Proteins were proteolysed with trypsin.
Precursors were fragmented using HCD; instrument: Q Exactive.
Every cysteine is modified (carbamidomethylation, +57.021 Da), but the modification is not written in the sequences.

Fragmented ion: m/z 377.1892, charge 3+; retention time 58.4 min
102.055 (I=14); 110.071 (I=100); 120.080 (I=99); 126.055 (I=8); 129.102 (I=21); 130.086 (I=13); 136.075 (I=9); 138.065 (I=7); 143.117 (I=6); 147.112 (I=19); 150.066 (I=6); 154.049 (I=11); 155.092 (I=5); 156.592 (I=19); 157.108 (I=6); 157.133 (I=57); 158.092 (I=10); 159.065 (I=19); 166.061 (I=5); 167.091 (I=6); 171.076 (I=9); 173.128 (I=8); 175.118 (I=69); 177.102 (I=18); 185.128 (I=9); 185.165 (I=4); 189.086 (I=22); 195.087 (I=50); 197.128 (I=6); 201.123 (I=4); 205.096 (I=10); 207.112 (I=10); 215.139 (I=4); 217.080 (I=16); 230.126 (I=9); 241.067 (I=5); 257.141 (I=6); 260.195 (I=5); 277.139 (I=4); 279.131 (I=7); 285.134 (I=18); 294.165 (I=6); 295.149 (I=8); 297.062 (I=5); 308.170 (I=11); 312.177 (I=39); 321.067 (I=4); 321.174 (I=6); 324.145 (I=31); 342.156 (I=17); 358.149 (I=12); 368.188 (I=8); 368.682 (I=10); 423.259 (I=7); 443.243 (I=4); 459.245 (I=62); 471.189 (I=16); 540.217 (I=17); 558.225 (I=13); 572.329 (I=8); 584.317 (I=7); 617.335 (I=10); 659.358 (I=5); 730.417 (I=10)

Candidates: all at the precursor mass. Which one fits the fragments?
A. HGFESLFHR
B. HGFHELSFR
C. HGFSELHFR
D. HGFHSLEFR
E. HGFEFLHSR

Final answer: A, HGFESLFHR. Matched b and y ions by option: 10 for A, 3 for B, 7 for C, 3 for D and 4 for E.

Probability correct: 99%
Identified fragments:
H immonium: 110.071
F immonium: 120.080
y1: 175.118
y3: 459.245
b2: 195.087
y2: 312.177
b3-H2O: 324.145
int ES-CO: 189.086
y2++: 156.592
int GF-CO: 177.102
int FH: 285.134
b3: 342.156
b5-H2O: 540.217
int ES: 217.080
E immonium: 102.055
b5: 558.225
y1-NH3: 158.092
int GF: 205.096
y3++: 230.126
y4: 572.329
y2-NH3: 295.149
int SL-CO: 173.128
int FH-CO: 257.141
y2-H2O: 294.165
y1-H2O: 157.108
a2: 167.091
y5: 659.358
int SL: 201.123